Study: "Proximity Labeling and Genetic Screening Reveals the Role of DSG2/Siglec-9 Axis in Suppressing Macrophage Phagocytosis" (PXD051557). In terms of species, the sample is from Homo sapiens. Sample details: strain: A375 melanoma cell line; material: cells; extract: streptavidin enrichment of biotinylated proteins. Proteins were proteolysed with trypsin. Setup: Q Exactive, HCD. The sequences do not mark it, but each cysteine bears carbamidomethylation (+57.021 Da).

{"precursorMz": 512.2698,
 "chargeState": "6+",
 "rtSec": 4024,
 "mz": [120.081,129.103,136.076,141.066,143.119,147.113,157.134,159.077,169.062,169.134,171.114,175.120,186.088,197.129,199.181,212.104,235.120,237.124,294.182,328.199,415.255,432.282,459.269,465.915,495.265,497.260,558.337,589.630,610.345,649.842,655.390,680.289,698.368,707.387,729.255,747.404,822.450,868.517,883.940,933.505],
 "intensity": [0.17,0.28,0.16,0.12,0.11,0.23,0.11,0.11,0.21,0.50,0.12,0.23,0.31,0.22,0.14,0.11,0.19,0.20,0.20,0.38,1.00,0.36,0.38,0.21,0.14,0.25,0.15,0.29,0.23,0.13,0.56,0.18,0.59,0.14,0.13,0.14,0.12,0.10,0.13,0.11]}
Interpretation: GQGTVLLHNSVPVADGQPHEVSVHINAHR
Confidence in the match: 0.90
Modified residues: none | Elemental formula: C132H210N44O41 | Monoisotopic mass: 3067.5700 Da | Precursor mass error: +1.7 ppm | Bonds covered: 9 of 28 | Source protein: Chondroitin sulfate proteoglycan 4 (CSPG4, Q6UVK1) | Protein positions: 267-295 | Taxon: Homo sapiens
Assignments: b2-NH3 169.06 | y1 175.12 | b2 186.09 | y12^3+ 465.92 | b10-H2O^2+ 495.27 | y4 497.26 | y16^3+ 589.63 | y5 610.35 | y11^2+ 649.84 | y12^2+ 698.37 | y6 747.40 | y16^2+ 883.94 | y8 933.51